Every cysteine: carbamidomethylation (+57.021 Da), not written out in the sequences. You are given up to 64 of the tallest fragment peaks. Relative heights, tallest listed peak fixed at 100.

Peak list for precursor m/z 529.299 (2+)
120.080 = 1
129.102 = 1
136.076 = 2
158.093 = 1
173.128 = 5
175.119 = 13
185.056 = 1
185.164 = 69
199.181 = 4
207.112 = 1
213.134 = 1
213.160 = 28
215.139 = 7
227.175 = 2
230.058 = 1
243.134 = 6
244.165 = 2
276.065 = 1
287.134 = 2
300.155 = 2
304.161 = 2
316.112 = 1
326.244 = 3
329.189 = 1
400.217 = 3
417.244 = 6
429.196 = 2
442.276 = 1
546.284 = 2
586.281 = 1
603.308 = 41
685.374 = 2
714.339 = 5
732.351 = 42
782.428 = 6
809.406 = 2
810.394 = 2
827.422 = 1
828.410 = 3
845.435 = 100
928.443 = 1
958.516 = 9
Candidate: VILEGELER [99%]
Mods: none
Calculated mass: 1056.5815 Da
Explained intensity: 92%
Backbone bonds with an ion: 8 of 8
Measured neutral mass: 1056.583 Da
Cleavage: one end was not made by the enzyme
Assigned peaks: 158.093: y1-NH3 | 175.119: y1 | 185.164: a2 | 199.181: int IL-CO | 213.160: b2 | 215.139: int LE-CO | 227.175: int IL | 243.134: int LE | 287.134: y2-NH3 | 300.155: int LEG | 304.161: y2 | 316.112: int EGE | 326.244: b3 | 400.217: y3-NH3 | 417.244: y3 | 429.196: int LEGE | 546.284: y4 | 586.281: y5-NH3 | 603.308: y5 | 714.339: y6-H2O | 732.351: y6 | 827.422: y7-H2O | 828.410: y7-NH3 | 845.435: y7 | 958.516: y8

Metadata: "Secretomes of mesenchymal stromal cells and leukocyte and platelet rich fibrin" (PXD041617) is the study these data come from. The biological source of the sample is Homo sapiens. The sample: material: L-PRF conditioned medium; extract: conditioned medium, 3 kDa ultrafiltration. Protease: trypsin. The measurements used LTQ Orbitrap Elite as the mass spectrometer and HCD for fragmentation.